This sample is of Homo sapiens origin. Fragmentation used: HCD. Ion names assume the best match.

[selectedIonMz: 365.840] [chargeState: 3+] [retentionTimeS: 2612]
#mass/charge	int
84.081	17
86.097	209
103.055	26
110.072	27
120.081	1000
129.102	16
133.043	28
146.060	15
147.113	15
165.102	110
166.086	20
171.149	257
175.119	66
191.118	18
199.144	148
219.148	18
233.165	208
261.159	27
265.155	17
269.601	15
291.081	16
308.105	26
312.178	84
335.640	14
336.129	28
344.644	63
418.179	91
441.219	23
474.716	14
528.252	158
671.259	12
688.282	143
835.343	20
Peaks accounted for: imm(L/I) = 86.097 | imm(H) = 110.072 | imm(F) = 120.081 | imm(C(cam)) = 133.043 | y1 = 175.119 | a2 = 233.165 | b2 = 261.159 | int. FC(cam) = 308.105 | y2 = 312.178 | y5-H2O++ = 335.640 | y5-NH3++ = 336.129 | y5++ = 344.644 | y6++ = 418.179 | y3 = 441.219 | y7++ = 474.716 | y4 = 528.252 | y5-NH3 = 671.259 | y5 = 688.282 | y6 = 835.343
Best candidate: FLFC(cam)SEHR [almost certain, 99%]
Bonds covered: 7 of 7; Taxon: Homo sapiens; Measured neutral mass: 1094.498 Da